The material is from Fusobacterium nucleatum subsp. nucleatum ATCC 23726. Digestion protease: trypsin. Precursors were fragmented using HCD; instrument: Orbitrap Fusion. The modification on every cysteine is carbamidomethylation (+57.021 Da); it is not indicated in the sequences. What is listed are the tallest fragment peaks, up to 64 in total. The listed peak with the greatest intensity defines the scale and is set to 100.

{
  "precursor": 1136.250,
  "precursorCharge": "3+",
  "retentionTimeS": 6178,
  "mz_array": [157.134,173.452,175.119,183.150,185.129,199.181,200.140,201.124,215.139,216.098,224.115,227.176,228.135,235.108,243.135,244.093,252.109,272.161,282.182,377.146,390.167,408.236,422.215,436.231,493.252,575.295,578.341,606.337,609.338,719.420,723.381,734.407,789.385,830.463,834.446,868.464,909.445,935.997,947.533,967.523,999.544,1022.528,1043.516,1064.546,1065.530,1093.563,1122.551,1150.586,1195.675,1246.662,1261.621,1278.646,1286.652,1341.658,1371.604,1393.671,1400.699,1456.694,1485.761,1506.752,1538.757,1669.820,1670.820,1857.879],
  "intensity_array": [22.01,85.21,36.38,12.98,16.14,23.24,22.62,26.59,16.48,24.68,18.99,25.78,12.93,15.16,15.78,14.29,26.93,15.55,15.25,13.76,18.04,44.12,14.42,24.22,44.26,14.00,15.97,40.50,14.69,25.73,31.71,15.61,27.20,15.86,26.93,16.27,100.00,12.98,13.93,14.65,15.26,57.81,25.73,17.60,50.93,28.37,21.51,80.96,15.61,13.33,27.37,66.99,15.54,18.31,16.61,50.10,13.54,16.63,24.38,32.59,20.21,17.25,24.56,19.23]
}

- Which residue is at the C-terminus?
  Arginine, written R.

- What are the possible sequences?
  #1 AINHGLIDLSGKNSIGM(+15.99)YLDQGAIGENYGTIR - fairly confident

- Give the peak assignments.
  175.119  y1
609.338  y5
723.381  y6
909.445  y8
1022.528  y9
1093.563  y10
1150.586  y11
1278.646  y12
1393.671  y13
1506.752  y14
1669.820  y15
185.129  b2
436.231  b4
493.252  b5
606.337  b6
719.420  b7
834.446  b8
947.533  b9
1261.621  y12-17
157.134  a2
408.236  a4
578.341  a6
199.181  internal-LI-28
200.140  internal-IN-28
201.124  internal-LS
215.139  internal-TI
216.098  internal-DQ-28
224.115  internal-NH-28
227.176  internal-LI
228.135  internal-IN
244.093  internal-DQ
252.109  internal-NH
272.161  internal-GTI
422.215  internal-INHG
1670.820  y15 13C

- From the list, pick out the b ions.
  b2, b4, b5, b6, b7, b8 and b9.

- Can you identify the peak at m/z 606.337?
  The peak at m/z 606.337 comes from b6, that is, the first 6 residues (AINHGL), charge 1+.